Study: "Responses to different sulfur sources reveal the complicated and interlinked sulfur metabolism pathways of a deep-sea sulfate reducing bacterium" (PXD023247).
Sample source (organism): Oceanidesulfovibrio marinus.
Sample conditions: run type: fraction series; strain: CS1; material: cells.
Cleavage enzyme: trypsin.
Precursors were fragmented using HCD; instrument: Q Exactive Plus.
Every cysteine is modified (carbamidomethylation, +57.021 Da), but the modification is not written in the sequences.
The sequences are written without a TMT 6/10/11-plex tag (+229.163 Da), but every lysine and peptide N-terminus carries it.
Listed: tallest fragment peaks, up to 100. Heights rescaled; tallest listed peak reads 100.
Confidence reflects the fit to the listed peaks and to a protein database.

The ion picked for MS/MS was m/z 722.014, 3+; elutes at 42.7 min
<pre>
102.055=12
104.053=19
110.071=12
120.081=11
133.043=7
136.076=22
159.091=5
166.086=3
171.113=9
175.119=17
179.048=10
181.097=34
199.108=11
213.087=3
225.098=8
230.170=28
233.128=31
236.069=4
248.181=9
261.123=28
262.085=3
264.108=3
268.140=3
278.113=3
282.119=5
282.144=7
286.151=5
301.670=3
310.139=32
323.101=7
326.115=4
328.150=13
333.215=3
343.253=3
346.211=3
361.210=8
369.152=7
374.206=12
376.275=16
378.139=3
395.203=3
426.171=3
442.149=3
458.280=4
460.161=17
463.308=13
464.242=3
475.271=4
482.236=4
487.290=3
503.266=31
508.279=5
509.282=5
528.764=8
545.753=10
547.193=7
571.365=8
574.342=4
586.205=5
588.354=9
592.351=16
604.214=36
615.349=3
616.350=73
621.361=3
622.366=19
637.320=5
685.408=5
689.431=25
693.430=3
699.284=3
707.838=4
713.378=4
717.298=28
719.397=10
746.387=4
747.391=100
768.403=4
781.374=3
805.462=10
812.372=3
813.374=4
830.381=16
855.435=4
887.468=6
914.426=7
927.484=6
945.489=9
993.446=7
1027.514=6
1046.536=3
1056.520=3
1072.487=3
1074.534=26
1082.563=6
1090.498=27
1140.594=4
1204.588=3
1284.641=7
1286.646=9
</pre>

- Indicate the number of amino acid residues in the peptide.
  18 residues long.

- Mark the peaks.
  y1 = 179.05; y2 = 236.07; y3 = 323.10; y4 = 460.16; y5 = 547.19; y6 = 604.21; y7 = 717.30; y8 = 830.38; y9 = 993.45; y10 = 1090.50; y10++ = 545.75; b3 = 503.27; b4 = 616.35; b5 = 747.39; b7 = 945.49; b8 = 1074.53; y4-H2O = 442.15; y6-H2O = 586.21; y7-H2O = 699.28; y8-H2O = 812.37; y10-H2O = 1072.49; b7-H2O = 927.48; b8-H2O = 1056.52; a3 = 475.27; a4 = 588.35; a5 = 719.40; a8 = 1046.54; internal LG = 171.11; internal PT-H2O = 181.10; internal PT = 199.11; internal SH = 225.10; internal PY-CO = 233.13; internal PY = 261.12; internal GSH-H2O = 264.11; internal GSH = 282.12; internal PTE-H2O = 310.14; internal PTE = 328.15; internal GSHS = 369.15; internal PYL = 374.21; internal LGSH = 395.20; internal PYLL = 487.29; immonium E = 102.06; immonium M = 104.05; immonium H = 110.07; immonium C(cam) = 133.04; immonium Y = 136.08; whole tag = 230.17

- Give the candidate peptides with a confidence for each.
  #1 GSEIMPTEPYLLGSHSGC, 99%

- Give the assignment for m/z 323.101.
  m/z 323.101 corresponds to y3, i.e. the last 3 residues (SGC), charge 1+.